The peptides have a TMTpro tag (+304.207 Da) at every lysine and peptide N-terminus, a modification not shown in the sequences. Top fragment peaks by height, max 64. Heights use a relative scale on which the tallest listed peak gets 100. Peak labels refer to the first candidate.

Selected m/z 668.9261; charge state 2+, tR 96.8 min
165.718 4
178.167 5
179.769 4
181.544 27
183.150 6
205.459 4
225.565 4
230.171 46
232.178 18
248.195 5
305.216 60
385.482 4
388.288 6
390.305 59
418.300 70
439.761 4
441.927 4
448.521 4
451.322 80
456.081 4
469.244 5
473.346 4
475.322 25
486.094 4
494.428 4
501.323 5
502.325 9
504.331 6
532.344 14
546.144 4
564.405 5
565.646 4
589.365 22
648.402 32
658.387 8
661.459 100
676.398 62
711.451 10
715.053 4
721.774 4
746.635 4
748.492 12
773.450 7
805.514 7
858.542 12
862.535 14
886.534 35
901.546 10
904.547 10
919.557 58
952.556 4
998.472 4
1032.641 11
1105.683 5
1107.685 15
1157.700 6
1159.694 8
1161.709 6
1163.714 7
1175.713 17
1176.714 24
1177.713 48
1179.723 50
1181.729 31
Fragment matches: 451.322 (y1), 564.405 (y2), 661.459 (y3), 748.492 (y4), 805.514 (y5), 862.535 (y6), 919.557 (y7), 418.300 (b1), 475.322 (b2), 532.344 (b3), 589.365 (b4), 676.398 (b5), 773.450 (b6), 886.534 (b7), 901.546 (y7-H2O), 658.387 (b5-H2O), 390.305 (a1), 648.402 (a5), 858.542 (a7), 305.216 (whole tag)
Top candidate: IGGGSPIK, probability 99%
Modifications: only the fixed ones | Chemical formula: C48[13C]14H107N11[15N]4O16 | Cleavages seen: 7 of 7 | Protein: Ferrochelatase, mitochondrial (Fech, P22315) | Stretches of unproven order: none

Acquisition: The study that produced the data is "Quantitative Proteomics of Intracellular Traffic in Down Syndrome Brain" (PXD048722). Sample: Mus musculus. Experimental condition: strain: Ts65Dn x B6C3F1 offspring; material: cerebral cortex synaptic fraction; extract: Triton-insoluble synaptic fraction. Digested with trypsin. Instrument of acquisition: Orbitrap Fusion.